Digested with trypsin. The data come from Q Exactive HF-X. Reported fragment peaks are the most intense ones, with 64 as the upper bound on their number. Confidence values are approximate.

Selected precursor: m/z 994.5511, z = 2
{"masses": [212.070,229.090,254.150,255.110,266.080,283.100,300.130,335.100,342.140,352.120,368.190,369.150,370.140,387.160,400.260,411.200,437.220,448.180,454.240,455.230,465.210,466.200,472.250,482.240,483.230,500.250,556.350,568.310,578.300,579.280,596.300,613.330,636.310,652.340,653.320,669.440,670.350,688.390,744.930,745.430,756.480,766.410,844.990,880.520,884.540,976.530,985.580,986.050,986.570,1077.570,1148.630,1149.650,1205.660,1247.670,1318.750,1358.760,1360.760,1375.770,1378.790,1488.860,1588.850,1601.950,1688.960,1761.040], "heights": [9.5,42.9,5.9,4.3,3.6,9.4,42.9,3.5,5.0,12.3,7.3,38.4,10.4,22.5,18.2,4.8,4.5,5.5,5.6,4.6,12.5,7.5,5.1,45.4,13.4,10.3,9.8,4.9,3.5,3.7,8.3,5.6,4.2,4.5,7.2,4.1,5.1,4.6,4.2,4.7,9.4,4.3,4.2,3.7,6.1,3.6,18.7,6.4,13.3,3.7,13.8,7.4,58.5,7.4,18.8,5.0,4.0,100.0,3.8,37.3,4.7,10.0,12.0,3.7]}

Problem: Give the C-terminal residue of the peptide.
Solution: Lysine, i.e. K.

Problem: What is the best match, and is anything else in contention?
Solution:
* NNASLIGLGYTQSLRPGVK: 99%

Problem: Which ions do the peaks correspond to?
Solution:
b2-NH3 212.070
b2 229.090
int. PGV 254.150
b3-NH3 283.100
b3 300.130
b4-H2O 369.150
b4-NH3 370.140
b4 387.160
y4 400.260
a5 472.250
b5-H2O 482.240
b5 500.250
y5 556.350
b6-NH3 596.300
b6 613.330
b7-H2O 652.340
b7-NH3 653.320
y6 669.440
b7 670.350
y13++ 688.390
y14++ 744.930
y14++ isotope 745.430
y7 756.480
b8-NH3 766.410
y16++ 844.990
y17++ 880.520
y8 884.540
y9 985.580
precursor-NH3++ 986.050
y10 1148.630
y11 1205.660
y12 1318.750
y13-NH3 1358.760
y13 1375.770
y14 1488.860
b15 1588.850
y15 1601.950
y16 1688.960

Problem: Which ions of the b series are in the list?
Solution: b2, b3, b4, b5, b6, b7 and b15.